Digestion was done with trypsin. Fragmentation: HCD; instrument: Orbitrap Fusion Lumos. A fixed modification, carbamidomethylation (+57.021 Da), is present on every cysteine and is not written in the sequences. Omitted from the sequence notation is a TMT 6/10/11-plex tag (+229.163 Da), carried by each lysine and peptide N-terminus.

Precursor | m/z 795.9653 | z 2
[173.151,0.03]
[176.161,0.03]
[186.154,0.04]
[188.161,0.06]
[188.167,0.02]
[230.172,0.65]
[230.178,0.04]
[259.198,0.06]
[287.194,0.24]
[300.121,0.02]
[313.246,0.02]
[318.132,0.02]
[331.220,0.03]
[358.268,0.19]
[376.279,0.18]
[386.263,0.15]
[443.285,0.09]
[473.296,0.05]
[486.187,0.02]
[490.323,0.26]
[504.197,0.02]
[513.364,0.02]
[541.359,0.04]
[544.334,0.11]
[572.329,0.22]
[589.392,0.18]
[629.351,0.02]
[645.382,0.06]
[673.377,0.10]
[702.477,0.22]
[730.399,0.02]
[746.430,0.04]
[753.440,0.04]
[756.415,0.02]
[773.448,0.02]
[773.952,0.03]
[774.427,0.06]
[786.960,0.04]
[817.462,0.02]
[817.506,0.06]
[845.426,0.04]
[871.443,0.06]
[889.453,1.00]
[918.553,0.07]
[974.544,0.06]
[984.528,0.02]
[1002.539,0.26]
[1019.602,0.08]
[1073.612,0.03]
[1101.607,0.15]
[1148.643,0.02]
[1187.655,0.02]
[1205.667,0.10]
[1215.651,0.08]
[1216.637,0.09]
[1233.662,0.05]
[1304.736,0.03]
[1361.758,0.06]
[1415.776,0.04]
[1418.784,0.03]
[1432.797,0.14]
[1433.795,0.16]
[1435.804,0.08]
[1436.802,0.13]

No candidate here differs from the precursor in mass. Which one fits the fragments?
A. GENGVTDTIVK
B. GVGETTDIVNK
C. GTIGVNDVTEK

Choice B (GVGETTDIVNK). Matched b and y ions per candidate: 4 for A, 20 for B and 4 for C.

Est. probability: 99%
Peak labels: 230.172 is whole tag; 259.198 is a1; 287.194 is b1; 300.121 is internal-TTD-H2O; 318.132 is internal-TTD; 358.268 is a2; 376.279 is y1; 386.263 is b2; 443.285 is b3; 473.296 is y2-NH3; 490.323 is y2; 544.334 is a4; 572.329 is b4; 589.392 is y3; 645.382 is a5; 673.377 is b5; 702.477 is y4; 746.430 is a6; 756.415 is b6-H2O; 774.427 is b6; 786.960 is p-H2O^2+; 817.506 is y5; 871.443 is b7-H2O; 889.453 is b7; 918.553 is y6; 974.544 is a8; 984.528 is b8-H2O; 1002.539 is b8; 1019.602 is y7; 1073.612 is a9; 1101.607 is b9; 1148.643 is y8; 1187.655 is y9-H2O; 1205.667 is y9; 1215.651 is b10; 1304.736 is y10